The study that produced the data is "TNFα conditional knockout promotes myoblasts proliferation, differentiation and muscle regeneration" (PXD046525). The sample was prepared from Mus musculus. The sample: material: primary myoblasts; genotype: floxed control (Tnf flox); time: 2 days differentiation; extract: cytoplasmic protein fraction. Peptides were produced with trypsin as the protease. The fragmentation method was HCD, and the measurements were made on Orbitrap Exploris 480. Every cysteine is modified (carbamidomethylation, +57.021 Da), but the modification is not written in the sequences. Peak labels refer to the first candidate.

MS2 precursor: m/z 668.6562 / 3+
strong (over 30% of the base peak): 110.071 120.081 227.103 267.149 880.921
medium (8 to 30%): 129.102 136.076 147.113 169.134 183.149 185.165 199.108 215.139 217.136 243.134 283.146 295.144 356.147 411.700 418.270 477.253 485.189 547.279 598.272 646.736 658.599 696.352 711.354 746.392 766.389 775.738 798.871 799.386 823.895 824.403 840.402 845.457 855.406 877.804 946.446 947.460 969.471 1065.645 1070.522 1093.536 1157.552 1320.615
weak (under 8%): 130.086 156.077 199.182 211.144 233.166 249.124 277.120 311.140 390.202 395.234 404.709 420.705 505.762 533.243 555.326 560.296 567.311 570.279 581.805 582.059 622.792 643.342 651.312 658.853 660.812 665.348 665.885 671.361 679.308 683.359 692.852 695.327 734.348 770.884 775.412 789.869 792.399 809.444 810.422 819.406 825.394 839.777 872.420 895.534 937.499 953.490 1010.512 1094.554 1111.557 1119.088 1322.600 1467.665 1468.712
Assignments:
147.113 → y1
567.311 → y4
696.352 → y5
809.444 → y6
969.471 → y7
1070.522 → y8
1157.552 → y9
1320.615 → y10
660.812 → y10(2+)
1467.665 → y11
734.348 → y11(2+)
798.871 → y12(2+)
855.406 → y13(2+)
295.144 → b2
129.102 → y1-18
130.086 → y1-17
570.279 → y9-18(2+)
789.869 → y12-18(2+)
267.149 → a2
390.202 → internal FIE
120.081 → imm. F
136.076 → imm. Y
Sequence: FFIEFYSTCLEEYKK, 99%
Modifications: only the fixed ones | Mass error: +4.0 ppm | Matched intensity: 33% | Bonds covered: 11 of 14 | Source protein: Phosphatidylinositol 3,4,5-trisphosphate 5-phosphatase 2 (Inppl1, Q6P549)